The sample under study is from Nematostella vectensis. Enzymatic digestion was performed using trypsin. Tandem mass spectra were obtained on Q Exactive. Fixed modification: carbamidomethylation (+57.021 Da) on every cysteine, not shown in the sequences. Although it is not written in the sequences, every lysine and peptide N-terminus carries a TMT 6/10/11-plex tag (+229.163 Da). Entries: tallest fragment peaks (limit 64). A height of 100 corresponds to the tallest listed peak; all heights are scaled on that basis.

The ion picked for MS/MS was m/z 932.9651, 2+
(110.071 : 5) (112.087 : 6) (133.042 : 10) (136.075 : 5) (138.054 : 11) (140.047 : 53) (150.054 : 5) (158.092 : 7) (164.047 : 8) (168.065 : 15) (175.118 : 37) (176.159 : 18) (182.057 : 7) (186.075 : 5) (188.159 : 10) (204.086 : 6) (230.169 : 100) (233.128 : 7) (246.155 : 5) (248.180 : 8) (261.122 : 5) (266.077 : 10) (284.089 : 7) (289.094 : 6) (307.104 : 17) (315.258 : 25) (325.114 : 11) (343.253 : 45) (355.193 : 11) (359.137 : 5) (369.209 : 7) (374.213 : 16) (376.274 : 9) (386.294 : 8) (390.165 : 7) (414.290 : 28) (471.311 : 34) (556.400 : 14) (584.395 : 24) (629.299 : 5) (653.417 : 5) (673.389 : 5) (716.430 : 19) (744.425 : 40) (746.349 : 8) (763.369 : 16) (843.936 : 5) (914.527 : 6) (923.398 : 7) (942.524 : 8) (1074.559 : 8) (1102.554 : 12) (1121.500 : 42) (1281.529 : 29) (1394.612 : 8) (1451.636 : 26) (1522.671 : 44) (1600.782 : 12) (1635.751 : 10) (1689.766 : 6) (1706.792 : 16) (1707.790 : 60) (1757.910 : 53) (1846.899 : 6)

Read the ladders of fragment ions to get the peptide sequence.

With a charge of 2+, the precursor at m/z 932.9651 amounts to 1863.916 Da as a neutral molecule.

Beginning at water plus a proton (19.018), read the y ions from the C-terminus:
y1 175.118: +156.100 = R
y2 246.155: +71.037 = A
y3 374.213: +128.058 = Q
y? 763.369: +389.156 = a gap of unknown composition
y? 923.398: +160.029 = C(+57.02)
y? 1121.500: +198.102 = a gap that may be P + T (this step gives no order)
y? 1281.529: +160.029 = C(+57.02)
y? 1394.612: +113.083 = L/I
y? 1451.636: +57.024 = G
y? 1522.671: +71.035 = A
From the end of the y ladder to the whole peptide (MH+): 342.25 = L/I with the terminal +229.16

b series, N-terminal residue first, counted from a proton (1.007):
b1 343.253: +342.246 = L/I with the terminal +229.16
b2 414.290: +71.037 = A
b3 471.311: +57.021 = G
b4 584.395: +113.084 = L/I
b5 744.425: +160.030 = C(+57.02)
b7 942.524: +198.099 = a gap that may be P + T (this step gives no order)
b8 1102.554: +160.030 = C(+57.02)

Combined: LAGLC[198.099]C[389.156]QAR. These steps give only the mass of each gap. Mass does not tell L from I, so L stands for either.

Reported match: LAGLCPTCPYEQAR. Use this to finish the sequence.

The gap of 198.099 is PT, calculated 198.100.
The gap of 389.156 is PYE, calculated 389.159.
Whole peptide: calculated 1863.917 Da, measured 1863.916.

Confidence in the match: 99%
Ion assignments:
175.118	y1
246.155	y2
374.213	y3
763.369	y6
923.398	y7
1121.500	y9
1281.529	y10
1394.612	y11
1451.636	y12
1522.671	y13
343.253	b1
414.290	b2
471.311	b3
584.395	b4
744.425	b5
942.524	b7
1102.554	b8
158.092	y1-NH3
746.349	y6-NH3
315.258	a1
386.294	a2
556.400	a4
716.430	a5
914.527	a7
1074.559	a8
233.128	int(PY-CO)
261.122	int(PY)
359.137	int(CPT)
390.165	int(PYE)
112.087	imm. R-NH3
133.042	imm. C(cam)
136.075	imm. Y
230.169	cleaved tag